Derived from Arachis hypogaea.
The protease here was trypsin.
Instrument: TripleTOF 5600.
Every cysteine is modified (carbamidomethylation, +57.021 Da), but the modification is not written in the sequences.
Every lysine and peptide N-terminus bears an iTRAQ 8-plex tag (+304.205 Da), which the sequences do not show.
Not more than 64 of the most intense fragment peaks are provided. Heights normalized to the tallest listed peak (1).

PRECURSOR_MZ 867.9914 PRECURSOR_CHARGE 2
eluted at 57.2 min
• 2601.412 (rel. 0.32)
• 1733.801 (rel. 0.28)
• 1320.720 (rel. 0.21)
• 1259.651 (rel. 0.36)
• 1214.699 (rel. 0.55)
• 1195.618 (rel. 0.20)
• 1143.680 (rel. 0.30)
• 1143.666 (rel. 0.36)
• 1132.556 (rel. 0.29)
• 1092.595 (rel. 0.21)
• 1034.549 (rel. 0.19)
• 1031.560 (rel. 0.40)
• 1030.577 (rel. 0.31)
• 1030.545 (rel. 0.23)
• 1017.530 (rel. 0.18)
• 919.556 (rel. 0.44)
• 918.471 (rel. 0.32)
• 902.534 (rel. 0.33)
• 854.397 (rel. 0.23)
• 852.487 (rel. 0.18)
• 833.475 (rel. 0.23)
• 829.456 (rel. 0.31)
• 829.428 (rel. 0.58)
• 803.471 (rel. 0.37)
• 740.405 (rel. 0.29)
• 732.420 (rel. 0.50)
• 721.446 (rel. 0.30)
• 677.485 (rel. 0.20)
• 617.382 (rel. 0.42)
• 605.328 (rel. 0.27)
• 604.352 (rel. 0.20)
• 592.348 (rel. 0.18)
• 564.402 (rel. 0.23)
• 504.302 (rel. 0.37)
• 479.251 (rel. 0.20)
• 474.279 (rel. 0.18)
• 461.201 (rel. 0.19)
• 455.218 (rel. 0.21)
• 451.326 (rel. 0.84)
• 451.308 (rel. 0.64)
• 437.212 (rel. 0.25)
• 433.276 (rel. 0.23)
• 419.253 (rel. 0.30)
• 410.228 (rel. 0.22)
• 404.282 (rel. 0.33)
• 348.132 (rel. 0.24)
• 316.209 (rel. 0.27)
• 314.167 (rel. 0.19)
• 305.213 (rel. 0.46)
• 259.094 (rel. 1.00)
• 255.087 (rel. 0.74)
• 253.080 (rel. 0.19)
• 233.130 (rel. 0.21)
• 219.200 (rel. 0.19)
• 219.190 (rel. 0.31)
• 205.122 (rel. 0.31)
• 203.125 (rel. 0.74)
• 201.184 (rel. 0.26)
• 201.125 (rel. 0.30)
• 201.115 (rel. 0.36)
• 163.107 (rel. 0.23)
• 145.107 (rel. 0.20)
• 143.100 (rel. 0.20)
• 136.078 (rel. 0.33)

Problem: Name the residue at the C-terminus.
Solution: L/I, leucine or isoleucine.

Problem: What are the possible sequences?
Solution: GAALN[+0.9840]AVQIAEM[+15.9949]LL [0.99]

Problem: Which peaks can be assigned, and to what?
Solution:
  433.276 b(2)
  504.302 b(3)
  617.382 b(4)
  732.420 b(5)
  803.471 b(6)
  902.534 b(7)
  1030.577 b(8)
  1143.666 b(9)
  1214.699 b(10)
  305.213 intact tag

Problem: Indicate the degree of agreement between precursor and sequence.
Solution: The m/z calculates to 867.9843, so the error is +8.2 ppm.

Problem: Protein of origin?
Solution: aspartate-semialdehyde dehydrogenase (Ahy_A03g010781, A0A445DNJ6), residues 363 to 376 (shared; other genes: 1).